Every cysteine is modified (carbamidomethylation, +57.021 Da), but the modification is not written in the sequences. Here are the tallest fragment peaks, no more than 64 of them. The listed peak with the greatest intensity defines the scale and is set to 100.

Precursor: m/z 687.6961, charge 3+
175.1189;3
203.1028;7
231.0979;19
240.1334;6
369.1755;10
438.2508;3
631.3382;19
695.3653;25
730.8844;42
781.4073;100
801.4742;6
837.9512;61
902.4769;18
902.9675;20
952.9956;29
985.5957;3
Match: GVTELTAQAISDAICSIRR
Assignment confidence: 99%
Monoisotopic mass: 2060.0684 Da; Precursor mass error: -1.0 ppm; Backbone bonds with an ion: 9 of 18; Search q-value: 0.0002
Fragment annotation:
175.1189  y1+
203.1028  internal TE-CO
231.0979  internal TE
240.1334  b3-H2O+
369.1755  b4-H2O+
438.2508  y7++
631.3382  y11++
695.3653  y12++
730.8844  y13++
781.4073  y14++
837.9512  y15++
902.4769  y16++
952.9956  y17++

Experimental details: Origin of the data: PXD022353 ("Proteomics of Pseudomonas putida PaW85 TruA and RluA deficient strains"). Species of origin: Pseudomonas putida KT2440. Experimental condition: strain: PaW85 (KT2440 isogenic); material: whole cells; genotype: truA deletion; medium: M9 glucose + casamino acids; time: mid-log phase. The proteins had been digested by trypsin. MS used: LTQ Orbitrap XL.